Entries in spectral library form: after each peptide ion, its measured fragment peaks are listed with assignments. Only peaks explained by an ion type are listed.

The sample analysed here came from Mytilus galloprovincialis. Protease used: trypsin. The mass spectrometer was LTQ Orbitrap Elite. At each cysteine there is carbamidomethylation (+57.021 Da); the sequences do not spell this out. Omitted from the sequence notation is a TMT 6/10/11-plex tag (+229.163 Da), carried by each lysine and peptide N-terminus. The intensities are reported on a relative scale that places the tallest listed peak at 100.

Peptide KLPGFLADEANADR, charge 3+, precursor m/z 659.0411
- 102.054	5 [immonium E]
- 120.081	23 [immonium F]
- 158.092	13 [y1-NH3]
- 175.119	52 [y1]
- 230.170	100 [intact tag]
- 273.118	8 [y2-NH3]
- 302.149	8 [internal PGF]
- 316.115	6 [internal ADE]
- 344.157	4 [y3-NH3]
- 361.184	4 [y3]
- 458.200	11 [y4-NH3]
- 546.261	16 [y5]
- 559.432	7 [a1]
- 587.428	15 [b1]
- 672.517	9 [a2]
- 675.308	49 [y6]
- 790.333	21 [y7]
- 861.365	27 [y8]
- 974.453	11 [y9]
- 1121.515	8 [y10]
- 1178.540	13 [y11]
- 1275.594	61 [y12]
- 1388.682	9 [y13]
Posterior probability: 99%

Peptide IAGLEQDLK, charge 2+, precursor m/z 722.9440
- 230.170	100 [intact tag]
- 242.150	3 [internal AGL]
- 315.259	20 [a1]
- 343.253	20 [b1]
- 371.191	2 [internal LEQ]
- 376.275	19 [y1]
- 386.296	2 [a2]
- 414.291	14 [b2]
- 471.312	13 [b3]
- 489.359	23 [y2]
- 556.401	8 [a4]
- 584.397	8 [b4]
- 604.386	7 [y3]
- 685.446	4 [a5]
- 713.441	11 [b5]
- 715.417	2 [y4-NH3]
- 732.446	5 [y4]
- 841.494	2 [b6]
- 861.485	5 [y5]
- 956.524	16 [b7]
- 1031.595	4 [y7]
- 1102.628	9 [y8]
- 1444.880	2 [p]
Posterior probability: 99%

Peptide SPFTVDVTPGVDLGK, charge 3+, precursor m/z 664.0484
- 120.081	21 [immonium F]
- 230.170	43 [intact tag]
- 254.149	13 [internal PGV]
- 256.129	9 [internal TPG]
- 289.208	8 [a1]
- 317.203	19 [b1]
- 346.176	6 [internal PFT]
- 369.177	15 [internal PGVD]
- 376.276	17 [y1]
- 433.297	40 [y2]
- 533.328	5 [a3]
- 546.380	32 [y3]
- 560.270	7 [internal PFTVD]
- 561.324	27 [b3]
- 634.375	9 [a4]
- 644.360	12 [b4-H2O]
- 661.406	35 [y4]
- 662.370	35 [b4]
- 743.436	5 [b5-H2O]
- 760.476	8 [y5]
- 761.441	6 [b5]
- 817.498	20 [y6]
- 876.467	100 [b6]
- 914.553	19 [y7]
- 975.532	9 [b7]
Posterior probability: 99%